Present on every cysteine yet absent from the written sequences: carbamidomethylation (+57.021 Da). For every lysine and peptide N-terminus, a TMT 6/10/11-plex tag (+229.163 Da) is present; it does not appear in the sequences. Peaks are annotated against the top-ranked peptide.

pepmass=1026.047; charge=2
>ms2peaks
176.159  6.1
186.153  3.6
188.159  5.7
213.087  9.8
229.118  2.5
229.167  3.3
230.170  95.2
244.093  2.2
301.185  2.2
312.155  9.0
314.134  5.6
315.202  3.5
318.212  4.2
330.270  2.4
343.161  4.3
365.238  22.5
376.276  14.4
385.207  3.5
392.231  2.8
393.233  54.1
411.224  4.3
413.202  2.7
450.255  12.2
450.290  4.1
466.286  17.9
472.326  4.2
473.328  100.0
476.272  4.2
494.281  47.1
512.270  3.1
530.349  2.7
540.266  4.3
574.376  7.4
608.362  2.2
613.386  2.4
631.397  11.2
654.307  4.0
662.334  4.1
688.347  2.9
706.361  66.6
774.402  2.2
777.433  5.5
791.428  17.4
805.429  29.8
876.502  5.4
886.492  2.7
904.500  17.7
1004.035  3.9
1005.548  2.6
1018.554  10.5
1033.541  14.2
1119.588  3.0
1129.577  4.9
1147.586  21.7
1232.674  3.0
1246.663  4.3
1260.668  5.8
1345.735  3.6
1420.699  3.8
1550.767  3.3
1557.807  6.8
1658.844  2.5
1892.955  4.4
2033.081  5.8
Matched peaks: 376.276 [y1 +K], 473.328 [y2 +P], 574.376 [y3 +T], 631.397 [y4 +G], 791.428 [y5 +C], 1018.554 [y7 +NI], 1246.663 [y9 +VE], 1345.735 [y10 +V], 1557.807 [y12 +PD], 393.233 [b1 +Y], 494.281 [b2 +T], 706.361 [b4 +PD], 805.429 [b5 +V], 904.500 [b6 +V], 1033.541 [b7 +E], 1147.586 [b8 +N], 1260.668 [b9 +I], 1420.699 [b10 +C], 613.386 [y4-H2O], 774.402 [y5-NH3], 476.272 [b2-H2O], 688.347 [b4-H2O], 886.492 [b6-H2O], 1129.577 [b8-H2O], 365.238 [a1], 466.286 [a2], 777.433 [a5], 876.502 [a6], 1005.548 [a7], 1119.588 [a8], 1232.674 [a9], 213.087 [internal-PD], 229.118 [internal-VE], 244.093 [internal-EN], 312.155 [internal-PDV], 314.134 [internal-TPD], 343.161 [internal-VEN], 411.224 [internal-PDVV], 413.202 [internal-TPDV], 540.266 [internal-PDVVE], 654.307 [internal-PDVVEN], 230.170 [whole tag]
Proposed sequence: YTPDVVENICGTPK (prob. 0.99)
Monoisotopic mass: 2050.0811 Da; Backbone bonds with an ion: 12 of 13; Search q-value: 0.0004; Stretches of unproven order: P3-D4

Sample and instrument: Proteins were cut into peptides with trypsin. The data come from Orbitrap Fusion Lumos.